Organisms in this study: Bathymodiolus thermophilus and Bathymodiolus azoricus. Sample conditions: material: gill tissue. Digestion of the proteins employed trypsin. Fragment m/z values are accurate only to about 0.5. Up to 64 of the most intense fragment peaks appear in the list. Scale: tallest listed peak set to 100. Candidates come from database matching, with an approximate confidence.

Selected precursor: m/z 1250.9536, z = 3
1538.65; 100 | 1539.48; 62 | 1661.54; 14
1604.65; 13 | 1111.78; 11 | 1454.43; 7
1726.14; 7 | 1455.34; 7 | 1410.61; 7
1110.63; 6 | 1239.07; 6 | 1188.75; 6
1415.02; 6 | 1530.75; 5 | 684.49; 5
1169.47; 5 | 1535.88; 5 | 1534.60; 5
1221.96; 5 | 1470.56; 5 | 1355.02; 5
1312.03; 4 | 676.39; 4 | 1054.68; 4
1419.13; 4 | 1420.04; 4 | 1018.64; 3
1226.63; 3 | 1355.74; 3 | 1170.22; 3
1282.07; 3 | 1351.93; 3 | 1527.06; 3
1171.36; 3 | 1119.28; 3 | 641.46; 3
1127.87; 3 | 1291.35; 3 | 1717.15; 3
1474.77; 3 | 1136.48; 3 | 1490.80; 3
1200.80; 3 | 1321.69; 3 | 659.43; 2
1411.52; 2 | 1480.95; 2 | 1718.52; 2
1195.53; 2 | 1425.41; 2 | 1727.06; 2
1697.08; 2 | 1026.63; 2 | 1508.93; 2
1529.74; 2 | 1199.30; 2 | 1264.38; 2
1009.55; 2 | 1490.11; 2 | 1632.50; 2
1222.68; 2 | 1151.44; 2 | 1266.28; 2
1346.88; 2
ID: STIENMPAAQEEIDDANREGVEIQGQLQPVEVIK - highly likely
Modified residues: none; Chemical formula: C158H260N44O59S; Calculated mass: 3749.8418 Da; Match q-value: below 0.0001
Fragment ions:
1538.65 → y28^2
1111.78 → y20^2
1454.43 → y26^2
1110.63 → y10
684.49 → y6
1169.47 → y21^2
1355.02 → y24^2
676.39 → b6
1018.64 → y18^2
1351.93 → y12
1200.80 → b22^2
659.43 → b6-NH3
1480.95 → y13
1697.08 → b31^2
1529.74 → b14